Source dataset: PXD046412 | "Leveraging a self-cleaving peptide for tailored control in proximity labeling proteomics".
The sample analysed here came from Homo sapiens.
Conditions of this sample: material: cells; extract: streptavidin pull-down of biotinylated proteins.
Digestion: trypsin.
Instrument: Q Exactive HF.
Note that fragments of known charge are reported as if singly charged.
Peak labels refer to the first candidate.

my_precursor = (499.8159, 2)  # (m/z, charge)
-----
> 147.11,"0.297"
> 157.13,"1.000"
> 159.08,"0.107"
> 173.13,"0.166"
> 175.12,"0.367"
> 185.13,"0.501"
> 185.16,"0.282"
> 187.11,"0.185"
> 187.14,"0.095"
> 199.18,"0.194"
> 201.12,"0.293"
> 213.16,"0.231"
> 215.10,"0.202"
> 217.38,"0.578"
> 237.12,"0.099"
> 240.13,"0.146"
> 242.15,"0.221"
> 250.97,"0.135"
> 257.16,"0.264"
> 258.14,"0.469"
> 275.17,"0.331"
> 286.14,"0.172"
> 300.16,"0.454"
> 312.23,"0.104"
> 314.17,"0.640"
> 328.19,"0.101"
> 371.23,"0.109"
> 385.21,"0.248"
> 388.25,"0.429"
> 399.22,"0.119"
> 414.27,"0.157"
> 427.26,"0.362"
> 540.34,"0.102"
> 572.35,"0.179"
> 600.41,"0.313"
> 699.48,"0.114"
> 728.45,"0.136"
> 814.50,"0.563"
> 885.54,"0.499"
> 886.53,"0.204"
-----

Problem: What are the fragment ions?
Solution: 147.11 y1+, 157.13 a2+, 185.13 b2+, 185.16 internal VL-CO, 187.11 internal DV-CO, 213.16 internal VL, 215.10 internal DV, 242.15 internal LQ, 257.16 y2-H2O+, 258.14 y2-NH3+, 275.17 y2+, 286.14 internal ADV, 300.16 b3+, 312.23 internal VVL, 314.17 internal DVV, 371.23 y3-NH3+, 385.21 internal ADVV, 388.25 y3+, 399.22 b4+, 427.26 internal DVVL, 600.41 y5+, 699.48 y6+, 814.50 y7+, 885.54 y8+

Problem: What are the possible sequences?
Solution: IADVVLLQK
Match confidence: 0.99

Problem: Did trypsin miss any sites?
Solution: No.

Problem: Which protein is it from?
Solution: Inositol 1,4,5-trisphosphate-gated calcium channel ITPR3 (ITPR3, Q14573), residues 84 to 92.

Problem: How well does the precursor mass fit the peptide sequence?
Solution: Theoretical m/z 499.8159; mass error +0.1 ppm.

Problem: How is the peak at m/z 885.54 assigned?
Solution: m/z 885.54 corresponds to y8+, i.e. the last 8 residues (ADVVLLQK), charge 1+.